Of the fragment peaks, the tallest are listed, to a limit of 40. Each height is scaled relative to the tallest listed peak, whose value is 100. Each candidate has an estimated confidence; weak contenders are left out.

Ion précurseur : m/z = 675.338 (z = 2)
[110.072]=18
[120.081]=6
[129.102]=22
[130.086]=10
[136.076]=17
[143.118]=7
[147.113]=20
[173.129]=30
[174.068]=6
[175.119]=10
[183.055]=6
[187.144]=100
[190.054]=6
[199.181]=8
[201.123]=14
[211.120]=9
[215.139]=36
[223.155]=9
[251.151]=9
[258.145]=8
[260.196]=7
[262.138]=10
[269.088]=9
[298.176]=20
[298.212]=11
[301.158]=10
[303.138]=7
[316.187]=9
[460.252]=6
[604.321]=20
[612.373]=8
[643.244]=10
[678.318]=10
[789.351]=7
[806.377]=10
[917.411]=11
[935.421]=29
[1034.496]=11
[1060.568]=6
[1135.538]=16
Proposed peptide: TLTVEQW[Dioxidation]NAQK 0.90
PTMs: dioxidation on W7
Matched intensity: 64%
Marked peaks: 147.113 is y1, 460.252 is y4, 678.318 is y5, 806.377 is y6, 935.421 is y7, 1034.496 is y8, 1135.538 is y9, 215.139 is b2, 316.187 is b3, 129.102 is y1-H2O, 130.086 is y1-NH3, 258.145 is y2-NH3, 789.351 is y6-NH3, 917.411 is y7-H2O, 298.176 is b3-H2O, 187.144 is a2, 173.129 is TV-CO internal, 201.123 is TV internal

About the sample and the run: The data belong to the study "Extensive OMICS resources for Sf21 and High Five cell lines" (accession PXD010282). The study covers Spodoptera frugiperda and Trichoplusia ni. Sample details: strain: Sf21; material: cells; extract: tryptic peptides, high pH reversed-phase prefractionated; method: MaxQuant Andromeda peak list, HCD FTMS. Peptides were generated by digestion with trypsin. Multiply charged fragments may be listed at their singly charged m/z, since the data were charge-deconvoluted.